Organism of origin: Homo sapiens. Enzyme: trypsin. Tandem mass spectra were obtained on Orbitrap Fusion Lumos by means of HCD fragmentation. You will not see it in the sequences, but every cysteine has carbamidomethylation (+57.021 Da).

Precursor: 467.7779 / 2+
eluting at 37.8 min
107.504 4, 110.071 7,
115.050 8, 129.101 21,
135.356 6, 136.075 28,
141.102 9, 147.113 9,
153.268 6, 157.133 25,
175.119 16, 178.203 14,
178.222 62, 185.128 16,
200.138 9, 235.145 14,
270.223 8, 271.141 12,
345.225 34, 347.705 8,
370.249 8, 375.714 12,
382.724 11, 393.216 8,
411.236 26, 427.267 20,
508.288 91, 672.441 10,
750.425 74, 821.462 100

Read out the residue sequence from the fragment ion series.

The 2+ precursor ion, m/z 467.7779, has neutral mass 933.541 Da.

y series read C-terminus first; origin at water plus a proton (19.018):
y1 175.119: +156.101 = R
y3 345.225: +170.106 = a gap that fits A + V, or G + L/I (order open)
y4 508.288: +163.063 = Y
y ion 750.425: +242.137 = a gap that fits E + L/I, or K + N (order open)
y ion 821.462: +71.037 = A
Beyond the last y ion, up to the whole peptide (MH+): 113.09 = L/I

The b-ion series, read from the N-terminus, with a start of 1.007 (one proton):
b2 185.128: +184.121 = a gap that fits A + L/I (order open)
b ion 427.267: +242.139 = a gap that fits E + L/I, or K + N (order open)

That gives LA[gap 242.139]Y[gap 170.106]R; these steps do not settle the rest. Read L as L or I.

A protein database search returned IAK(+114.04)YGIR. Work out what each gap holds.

- K(+114.04): calculated 242.138, observed 242.139
- GI: calculated 170.106, observed 170.106
The whole peptide comes to 933.540 Da, against 933.541 measured.

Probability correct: 0.98
What each peak is: y6+ = 821.462; y4+ = 508.288; y5+ = 750.425; y3+ = 345.225; Y immonium = 136.075; y6++ = 411.236; a2+ = 157.133; b3+ = 427.267; y1+ = 175.119; b2+ = 185.128; y5++ = 375.714